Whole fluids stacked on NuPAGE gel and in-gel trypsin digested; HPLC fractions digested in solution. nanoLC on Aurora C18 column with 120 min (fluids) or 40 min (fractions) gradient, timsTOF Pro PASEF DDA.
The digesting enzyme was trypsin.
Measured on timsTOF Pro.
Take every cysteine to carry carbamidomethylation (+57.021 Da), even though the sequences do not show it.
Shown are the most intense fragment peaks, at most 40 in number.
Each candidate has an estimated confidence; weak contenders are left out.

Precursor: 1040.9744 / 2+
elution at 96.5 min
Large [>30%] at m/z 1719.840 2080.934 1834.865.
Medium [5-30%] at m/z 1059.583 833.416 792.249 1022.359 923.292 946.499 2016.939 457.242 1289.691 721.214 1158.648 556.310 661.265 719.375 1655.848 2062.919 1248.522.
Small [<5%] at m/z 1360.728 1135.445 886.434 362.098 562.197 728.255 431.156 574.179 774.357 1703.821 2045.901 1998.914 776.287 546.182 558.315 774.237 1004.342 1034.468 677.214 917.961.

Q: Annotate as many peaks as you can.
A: 457.242 -> y3 +YFK | 556.310 -> y4 +V | 719.375 -> y5 +Y | 833.416 -> y6 +N | 946.499 -> y7 +I | 1059.583 -> y8 +L | 1158.648 -> y9 +V | 1289.691 -> y10 +M | 1360.728 -> y11 +A | 1719.840 -> y14 +PDM(ox) | 1834.865 -> y15 +D | 362.098 -> b3 +DMD | 574.179 -> b5 +PD | 721.214 -> b6 +M(ox) | 792.249 -> b7 +A | 923.292 -> b8 +M | 1022.359 -> b9 +V | 1135.445 -> b10 +L | 1248.522 -> b11 +I | 1655.848 -> y14-CH4SO | 728.255 -> b7-CH4SO | 774.237 -> b7-H2O | 1004.342 -> b9-H2O | 546.182 -> a5 | 2080.934 -> p | 431.156 -> int. PDM(ox)A | 562.197 -> int. PDM(ox)AM | 661.265 -> int. PDM(ox)AMV

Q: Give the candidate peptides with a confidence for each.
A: {"DMDPDM(ox)AMVLINYVYFK": "almost certain, 99%"}